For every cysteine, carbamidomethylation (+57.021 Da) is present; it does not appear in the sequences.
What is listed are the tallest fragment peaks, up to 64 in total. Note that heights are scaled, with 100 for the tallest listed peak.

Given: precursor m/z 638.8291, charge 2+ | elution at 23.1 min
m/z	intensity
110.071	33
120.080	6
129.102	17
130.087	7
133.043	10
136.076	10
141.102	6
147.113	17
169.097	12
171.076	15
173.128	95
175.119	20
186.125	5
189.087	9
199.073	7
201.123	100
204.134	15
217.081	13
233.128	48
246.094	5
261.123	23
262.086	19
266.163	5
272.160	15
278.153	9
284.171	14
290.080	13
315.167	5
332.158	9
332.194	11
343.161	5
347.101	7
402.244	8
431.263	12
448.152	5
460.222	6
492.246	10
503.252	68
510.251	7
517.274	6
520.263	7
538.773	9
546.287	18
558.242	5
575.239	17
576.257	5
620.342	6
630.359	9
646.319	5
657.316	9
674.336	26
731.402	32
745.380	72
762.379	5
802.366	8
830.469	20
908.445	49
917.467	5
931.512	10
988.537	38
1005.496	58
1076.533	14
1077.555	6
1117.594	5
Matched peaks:
ion	m/z
y1	147.113
y2	204.134
y3	332.194
y4	431.263
y5	546.287
y7	745.380
y8	908.445
y9	1005.496
y9^2+	503.252
y10	1076.533
y10^2+	538.773
b2	201.123
b3	272.160
y1-H2O	129.102
y1-NH3	130.087
y2-H2O	186.125
y3-NH3	315.167
y6-NH3	657.316
a2	173.128
int(AP-CO)	141.102
int(AP)	169.097
int(PY-CO)	233.128
int(PY)	261.123
int(APY)	332.158
int(QDV)	343.161
int(PYAQ)	460.222
Imm-Y	136.076
Candidates:
1) SLAPYAQDVQGK, firm
Modifications: none | Elemental formula: C56H89N15O19 | Monoisotopic mass: 1275.6459 Da | Precursor error: -1.8 ppm | Share of listed intensity explained: 63% | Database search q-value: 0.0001 | From protein: Apolipoprotein A-IV (APOA4, Q32PJ2) | Position in protein: 222-233 | Protein's organism: Bos taurus | Measured neutral mass: 1275.644 Da | Residues the ladder does not order: S1-L2, A6-Q7
Probable second peptide in the scan: CEGTVTLDQVR (2+, m/z 639.31): y1 175.119, b2 290.080, b3 347.101, y3 402.244, b4 448.152, y4 517.274, y5 630.359, y6 731.402, y7 830.469, y9 988.537

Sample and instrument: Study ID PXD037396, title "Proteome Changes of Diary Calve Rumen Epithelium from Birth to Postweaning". Sample organism: Bos taurus. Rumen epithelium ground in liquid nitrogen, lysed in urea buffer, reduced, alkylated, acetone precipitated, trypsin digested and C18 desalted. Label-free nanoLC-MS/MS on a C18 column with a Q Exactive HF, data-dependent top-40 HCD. Protease: trypsin. The instrument in this experiment was Q Exactive HF; ions were fragmented by HCD.